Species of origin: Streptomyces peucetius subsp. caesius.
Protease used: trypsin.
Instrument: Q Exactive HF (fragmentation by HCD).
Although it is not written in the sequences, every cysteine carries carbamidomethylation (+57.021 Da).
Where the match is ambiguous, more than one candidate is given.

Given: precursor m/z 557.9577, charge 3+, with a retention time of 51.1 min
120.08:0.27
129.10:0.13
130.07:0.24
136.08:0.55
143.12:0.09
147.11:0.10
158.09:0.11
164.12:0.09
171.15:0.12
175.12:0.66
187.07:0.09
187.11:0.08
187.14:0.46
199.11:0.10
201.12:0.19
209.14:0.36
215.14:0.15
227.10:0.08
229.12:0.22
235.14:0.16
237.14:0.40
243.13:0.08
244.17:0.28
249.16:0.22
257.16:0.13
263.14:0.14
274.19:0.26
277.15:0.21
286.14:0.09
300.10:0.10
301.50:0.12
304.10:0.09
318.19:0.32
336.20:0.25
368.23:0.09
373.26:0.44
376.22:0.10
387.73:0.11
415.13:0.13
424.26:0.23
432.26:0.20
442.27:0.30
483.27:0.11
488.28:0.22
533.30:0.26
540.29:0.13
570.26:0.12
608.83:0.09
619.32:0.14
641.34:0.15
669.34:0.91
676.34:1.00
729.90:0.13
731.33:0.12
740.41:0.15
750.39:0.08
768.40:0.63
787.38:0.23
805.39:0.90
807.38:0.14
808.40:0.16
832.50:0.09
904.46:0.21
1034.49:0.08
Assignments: y1 +R 175.12; y2 +V 274.19; y3 +V 373.26; y4 +D 488.28; y5 +M 619.32; y6 +G 676.34; y7 +E 805.39; y8 +V 904.46; b2 +HV 237.14; b3 +V 336.20; b4 +F 483.27; b5 +G 540.29; b6 +E 669.34; b7 +V 768.40; y1-NH3 158.09; y2-NH3 257.16; y7-H2O 787.38; b3-H2O 318.19; b7-H2O 750.39; a2 209.14; a7 740.41; internal GE 187.07; internal EV-CO 201.12; internal EV 229.12; internal GEV 286.14; internal GMD 304.10; imm F 120.08
Putative peptide: HVVFGEVVEGMDVVR (confident)
Theoretical neutral mass: 1670.8450 Da | Cleavages seen: 13 of 14 | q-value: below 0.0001 | Measured neutral mass: 1670.851 Da | Stretches of unproven order: H1-V2